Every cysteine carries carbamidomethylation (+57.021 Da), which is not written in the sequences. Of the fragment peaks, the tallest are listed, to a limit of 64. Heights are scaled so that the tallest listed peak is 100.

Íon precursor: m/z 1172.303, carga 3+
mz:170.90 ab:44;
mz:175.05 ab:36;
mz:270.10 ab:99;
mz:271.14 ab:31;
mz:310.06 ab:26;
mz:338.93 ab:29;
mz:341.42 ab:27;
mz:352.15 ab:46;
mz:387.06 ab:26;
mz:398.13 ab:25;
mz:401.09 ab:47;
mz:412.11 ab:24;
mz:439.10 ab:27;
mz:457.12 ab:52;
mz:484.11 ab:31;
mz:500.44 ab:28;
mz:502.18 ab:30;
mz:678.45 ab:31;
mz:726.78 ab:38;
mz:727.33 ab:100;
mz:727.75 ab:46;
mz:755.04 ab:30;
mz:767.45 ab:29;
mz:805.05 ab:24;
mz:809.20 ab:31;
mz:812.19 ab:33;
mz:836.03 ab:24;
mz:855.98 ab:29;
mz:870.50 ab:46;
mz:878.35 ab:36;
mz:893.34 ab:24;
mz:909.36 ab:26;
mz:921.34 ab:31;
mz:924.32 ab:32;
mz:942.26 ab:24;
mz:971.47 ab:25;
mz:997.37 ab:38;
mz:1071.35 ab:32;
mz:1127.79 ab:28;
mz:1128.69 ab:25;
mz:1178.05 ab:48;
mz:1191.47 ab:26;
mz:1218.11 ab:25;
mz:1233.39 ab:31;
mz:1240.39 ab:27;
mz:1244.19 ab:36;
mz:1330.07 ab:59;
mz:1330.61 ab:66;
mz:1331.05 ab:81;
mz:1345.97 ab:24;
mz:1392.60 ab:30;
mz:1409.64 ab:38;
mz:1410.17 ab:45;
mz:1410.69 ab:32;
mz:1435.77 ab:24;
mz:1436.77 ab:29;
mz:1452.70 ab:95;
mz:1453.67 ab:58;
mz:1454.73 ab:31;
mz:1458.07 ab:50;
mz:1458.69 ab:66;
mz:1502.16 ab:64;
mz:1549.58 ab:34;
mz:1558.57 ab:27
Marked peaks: {"y1 +R": 175.05, "y4 +VLI": 500.44, "y11^2": 678.45, "y12 +P": 1452.70, "y12^2": 726.78, "y17^2": 997.37, "y23^2": 1330.61, "y25^2 +GT": 1409.64, "y26^2 +P": 1458.07, "b2 +AV": 170.90, "b3 +V": 270.10, "y6-H2O": 767.45, "b4 or y3": 401.09, "y12 M+1": 1453.67}
Leading candidate: AVVMISPGTPEVLQVQQVADPVIENDREVLIR [0.90]
Modified residues: none
Explained intensity: 28%
Bonds covered: 10 of 31
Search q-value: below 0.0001
Protein: Alcohol dehydrogenase, zinc-binding (Tery_1832, Q114I6)
Taxon: Trichodesmium erythraeum
Observed mass: 3513.887 Da

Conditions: Sampled organism(s): Trichodesmium erythraeum IMS101. The sample was digested using trypsin. The experiment used Orbitrap Fusion as its mass spectrometer. MS2 resolution: low (0.5 m/z tolerance).